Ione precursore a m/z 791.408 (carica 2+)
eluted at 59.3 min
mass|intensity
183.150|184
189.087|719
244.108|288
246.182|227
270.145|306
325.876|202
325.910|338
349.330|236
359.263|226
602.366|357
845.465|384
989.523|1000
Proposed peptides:
1) TSVGTFGSGWGWLVK, 0.90
Mods: none
Formula: C75H108N18O20
Monoisotopic mass: 1580.7987 Da
Bond coverage: 6 of 14
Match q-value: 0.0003
Measured neutral mass: 1580.801 Da
What each peak is: y9 (989.523) | b2 (189.087) | y7 (845.465) | y5 (602.366) | b3-H2O (270.145) | internal GW (244.108) | y2 (246.182) | y3 (359.263)

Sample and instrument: Digested with trypsin. Fragment spectra were generated by HCD and measured on Q Exactive.